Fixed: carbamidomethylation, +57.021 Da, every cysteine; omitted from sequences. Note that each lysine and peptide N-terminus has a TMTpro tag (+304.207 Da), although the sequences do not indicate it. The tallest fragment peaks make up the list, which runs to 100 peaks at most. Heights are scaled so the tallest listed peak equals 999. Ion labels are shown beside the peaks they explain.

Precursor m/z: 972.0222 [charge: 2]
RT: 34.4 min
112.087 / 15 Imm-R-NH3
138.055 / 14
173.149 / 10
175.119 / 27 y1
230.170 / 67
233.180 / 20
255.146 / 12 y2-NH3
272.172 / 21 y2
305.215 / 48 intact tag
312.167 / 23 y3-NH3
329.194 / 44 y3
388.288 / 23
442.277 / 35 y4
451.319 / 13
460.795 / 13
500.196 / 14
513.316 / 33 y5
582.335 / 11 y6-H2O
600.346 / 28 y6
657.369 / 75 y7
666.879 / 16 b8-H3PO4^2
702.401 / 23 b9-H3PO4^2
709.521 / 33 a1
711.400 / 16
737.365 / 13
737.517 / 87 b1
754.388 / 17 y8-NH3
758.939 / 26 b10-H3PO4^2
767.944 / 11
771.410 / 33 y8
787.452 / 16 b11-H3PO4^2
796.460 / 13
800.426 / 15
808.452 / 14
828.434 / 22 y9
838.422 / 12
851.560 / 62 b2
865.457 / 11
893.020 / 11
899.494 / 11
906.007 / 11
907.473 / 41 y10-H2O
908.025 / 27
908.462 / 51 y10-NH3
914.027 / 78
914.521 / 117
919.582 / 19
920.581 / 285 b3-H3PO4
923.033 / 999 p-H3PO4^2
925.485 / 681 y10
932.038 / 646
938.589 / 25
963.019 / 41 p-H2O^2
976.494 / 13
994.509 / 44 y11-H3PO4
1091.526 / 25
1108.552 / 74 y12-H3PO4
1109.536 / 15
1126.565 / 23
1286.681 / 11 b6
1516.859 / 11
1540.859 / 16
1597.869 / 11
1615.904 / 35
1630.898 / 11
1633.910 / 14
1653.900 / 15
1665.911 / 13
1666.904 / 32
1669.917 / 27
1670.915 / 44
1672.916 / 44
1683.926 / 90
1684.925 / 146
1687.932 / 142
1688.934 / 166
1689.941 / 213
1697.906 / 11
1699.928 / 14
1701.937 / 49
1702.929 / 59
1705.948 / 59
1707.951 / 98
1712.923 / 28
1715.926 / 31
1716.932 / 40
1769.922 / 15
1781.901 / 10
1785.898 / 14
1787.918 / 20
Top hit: KNS(ph)PGNGSALGPR (near certain)
Modifications: phosphorylation on S3 | Chemical formula: C67[13C]14H138N21[15N]4O27P | Theoretical neutral mass: 1942.0283 Da | Error: +0.8 ppm | Source protein: TRAF2 and NCK-interacting protein kinase (TNIK, Q9UKE5) | Organism: Homo sapiens | Order not fixed by the main ion series: none

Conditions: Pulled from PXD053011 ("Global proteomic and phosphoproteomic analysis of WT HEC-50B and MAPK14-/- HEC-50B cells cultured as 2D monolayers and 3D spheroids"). Taxon: Homo sapiens. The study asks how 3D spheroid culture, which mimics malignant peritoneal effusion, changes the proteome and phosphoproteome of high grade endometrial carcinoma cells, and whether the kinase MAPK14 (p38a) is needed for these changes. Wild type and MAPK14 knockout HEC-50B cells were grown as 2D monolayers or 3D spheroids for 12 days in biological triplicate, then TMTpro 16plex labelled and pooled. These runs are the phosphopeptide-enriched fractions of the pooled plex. The sample: strain: HEC-50B; material: cells; time: 12 days culture; extract: phosphopeptides (Fe-NTA enrichment); mixed conditions: wild type and MAPK14 knockout, 2D monolayer and 3D spheroid; fraction: 1. Protease: trypsin. For these measurements the instrument was Orbitrap Exploris 480 and fragmentation was done by HCD.